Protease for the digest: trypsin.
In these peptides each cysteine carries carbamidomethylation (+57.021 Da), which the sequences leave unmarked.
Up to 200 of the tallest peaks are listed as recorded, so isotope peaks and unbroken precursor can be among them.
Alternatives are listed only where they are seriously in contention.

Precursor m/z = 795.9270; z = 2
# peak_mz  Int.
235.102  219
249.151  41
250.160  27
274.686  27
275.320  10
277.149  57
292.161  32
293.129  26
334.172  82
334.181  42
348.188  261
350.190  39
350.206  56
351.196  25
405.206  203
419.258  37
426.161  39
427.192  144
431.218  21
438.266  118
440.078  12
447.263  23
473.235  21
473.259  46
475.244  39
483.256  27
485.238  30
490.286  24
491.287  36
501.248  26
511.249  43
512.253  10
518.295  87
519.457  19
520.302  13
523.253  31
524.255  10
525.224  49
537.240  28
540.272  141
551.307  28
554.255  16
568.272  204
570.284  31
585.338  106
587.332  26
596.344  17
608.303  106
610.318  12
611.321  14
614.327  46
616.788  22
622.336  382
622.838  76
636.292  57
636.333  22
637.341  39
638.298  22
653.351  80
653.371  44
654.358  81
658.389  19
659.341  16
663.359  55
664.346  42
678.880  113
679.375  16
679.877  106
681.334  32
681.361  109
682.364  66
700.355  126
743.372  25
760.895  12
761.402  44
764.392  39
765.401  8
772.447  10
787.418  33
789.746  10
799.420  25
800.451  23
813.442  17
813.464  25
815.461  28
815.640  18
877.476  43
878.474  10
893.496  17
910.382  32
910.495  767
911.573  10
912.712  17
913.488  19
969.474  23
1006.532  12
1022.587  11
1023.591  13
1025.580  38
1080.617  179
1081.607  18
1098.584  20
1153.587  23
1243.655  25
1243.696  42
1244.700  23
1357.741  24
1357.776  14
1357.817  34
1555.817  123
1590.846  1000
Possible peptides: {"AYLYGLPLDFYKK": "secure"}
Modifications: none
Share of listed intensity explained: 58%
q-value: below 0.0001
Neutral mass: 1589.839 Da
Annotation:
438.266: y3
585.338: y4
700.355: y5
813.442: y6
910.495: y7
1023.591: y8
1080.617: y9
1243.655: y10
622.336: y10^2
678.880: y11^2
235.102: b2
348.188: b3
511.249: b4
568.272: b5
681.361: b6
1006.532: b9
1153.587: b10
663.359: b6-H2O
483.256: a4
787.418: precursor-NH3^2
1590.846: precursor
334.172: int(LYG)
426.161: int(DFY)
473.235: int(PLDF)
554.255: int(DFYK)
764.392: int(PLDFYK)
512.253: b4 13C
622.838: y10^2 13C
682.364: b6 13C
765.401: int(PLDFYK) 13C